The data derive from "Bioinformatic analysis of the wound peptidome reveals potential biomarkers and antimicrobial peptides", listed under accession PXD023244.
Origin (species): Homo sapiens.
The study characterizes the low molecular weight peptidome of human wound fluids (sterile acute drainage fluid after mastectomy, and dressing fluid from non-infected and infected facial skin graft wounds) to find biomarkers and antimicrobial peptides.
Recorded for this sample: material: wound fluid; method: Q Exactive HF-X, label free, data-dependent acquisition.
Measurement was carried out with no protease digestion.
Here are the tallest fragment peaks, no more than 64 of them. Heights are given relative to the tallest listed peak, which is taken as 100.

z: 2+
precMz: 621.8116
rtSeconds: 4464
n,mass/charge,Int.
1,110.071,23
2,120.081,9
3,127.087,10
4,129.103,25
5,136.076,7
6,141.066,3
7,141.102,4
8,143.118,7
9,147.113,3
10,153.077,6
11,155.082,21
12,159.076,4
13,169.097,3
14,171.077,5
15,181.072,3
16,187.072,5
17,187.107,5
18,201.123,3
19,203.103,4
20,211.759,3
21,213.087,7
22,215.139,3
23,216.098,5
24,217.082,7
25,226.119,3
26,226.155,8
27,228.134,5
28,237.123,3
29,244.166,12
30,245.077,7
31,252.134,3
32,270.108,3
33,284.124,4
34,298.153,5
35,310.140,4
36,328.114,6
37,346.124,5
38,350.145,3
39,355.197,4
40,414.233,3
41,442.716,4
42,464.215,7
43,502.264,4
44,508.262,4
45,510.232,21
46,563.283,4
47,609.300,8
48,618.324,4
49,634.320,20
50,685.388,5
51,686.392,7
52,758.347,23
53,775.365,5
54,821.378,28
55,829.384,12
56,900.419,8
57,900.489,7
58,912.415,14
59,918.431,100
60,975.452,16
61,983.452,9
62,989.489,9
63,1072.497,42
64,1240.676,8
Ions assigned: 298.15 = y3 | 510.23 = y5 | 609.30 = y6 | 821.38 = y8 | 918.43 = y9 | 975.45 = y10 | 1072.50 = y11 | 634.32 = b7 | 900.42 = y9-H2O | 143.12 = a2 | 127.09 = internal PG-CO | 155.08 = internal PG | 213.09 = internal PD | 252.13 = internal PGP | 310.14 = internal PPD | 350.15 = internal PDH | 464.22 = internal PGPPD | 563.28 = internal PGPPDV | 110.07 = H immonium
Best match: GLPGPPDVPDHAA
Assignment confidence: very strong
Alternative assignments: nothing close
PTMs: none
Monoisotopic mass: 1241.6041 Da
Backbone bonds with an ion: 7 of 12
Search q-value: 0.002
Organism: Homo sapiens
Neutral mass: 1241.609 Da